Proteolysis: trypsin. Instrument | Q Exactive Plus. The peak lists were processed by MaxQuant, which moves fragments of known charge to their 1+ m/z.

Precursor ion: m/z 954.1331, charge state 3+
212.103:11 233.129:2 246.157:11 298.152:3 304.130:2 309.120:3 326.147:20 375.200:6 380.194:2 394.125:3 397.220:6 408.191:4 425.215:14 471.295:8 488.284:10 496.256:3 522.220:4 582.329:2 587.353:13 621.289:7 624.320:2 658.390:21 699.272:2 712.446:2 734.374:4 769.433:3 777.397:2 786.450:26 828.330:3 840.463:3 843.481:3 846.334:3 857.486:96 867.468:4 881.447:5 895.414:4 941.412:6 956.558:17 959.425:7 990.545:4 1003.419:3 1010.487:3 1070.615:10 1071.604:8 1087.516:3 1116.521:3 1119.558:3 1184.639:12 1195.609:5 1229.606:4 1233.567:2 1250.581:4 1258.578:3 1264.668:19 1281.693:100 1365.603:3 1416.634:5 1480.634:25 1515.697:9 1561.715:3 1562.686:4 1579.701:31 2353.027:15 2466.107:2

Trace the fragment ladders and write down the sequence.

Neutral precursor mass: 2859.377 Da, from m/z 954.1331 at charge 3+.

The y ions, taken from the C-terminus, build up from water plus a proton (19.018):
y2 246.157: +227.139 = a gap that could be A + R, or L/I + N, or Q + V
y3 375.200: +129.043 = E
y4 488.284: +113.084 = L/I
y5 587.353: +99.069 = V
y6 658.390: +71.037 = A
y7 786.450: +128.060 = Q
y8 857.486: +71.036 = A
y9 956.558: +99.072 = V
y11 1184.639: +228.081 = a gap that could be M + P, or N + N
y12 1281.693: +97.054 = P
Beyond the last y ion, up to the whole peptide (MH+): 1578.69 = unidentified residues

b ions in order from the N-terminus, measured from a proton (1.007):
b(n) 699.272: +698.265 = unidentified residues
b(n) 846.334: +147.062 = F
b(n) 959.425: +113.091 = L/I
b(n) 1087.516: +128.091 = K
b(n) 1250.581: +163.065 = Y
b(n) 1365.603: +115.022 = D
b(n) 1480.634: +115.031 = D
b(n) 1579.701: +99.067 = V

Putting the steps together: [698.265 Da]FLKYDDVP[228.081 Da]VAQAVLE[227.139 Da]. This is not a full sequence. L is written for L/I.

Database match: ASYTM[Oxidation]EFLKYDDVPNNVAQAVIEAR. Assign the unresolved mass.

The gap of 698.265 is ASYTM[Oxidation]E, calculated 698.258.
The gap of 228.081 is NN, calculated 228.086.
The gap of 227.139 is AR, calculated 227.138.
Its calculated mass is 2859.375 Da, and the precursor gives 2859.377.

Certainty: confident, 99%
Assignments: 212.10 -> PN internal; 246.16 -> y2; 304.13 -> b3-H2O; 326.15 -> PNN internal; 375.20 -> y3; 394.13 -> YDD internal; 425.22 -> VPNN internal; 488.28 -> y4; 496.26 -> PNNVA internal; 522.22 -> KYDD internal; 587.35 -> y5; 658.39 -> y6; 699.27 -> b6; 786.45 -> y7; 828.33 -> b7-H2O; 840.46 -> y8-NH3; 846.33 -> b7; 857.49 -> y8; 941.41 -> b8-H2O; 956.56 -> y9; 959.43 -> b8; 1087.52 -> b9; 1184.64 -> y11; 1250.58 -> b10; 1264.67 -> y12-NH3; 1281.69 -> y12; 1365.60 -> b11; 1416.63 -> b12-CH4SO; 1480.63 -> b12; 1515.70 -> b13-CH4SO; 1562.69 -> b13-NH3; 1579.70 -> b13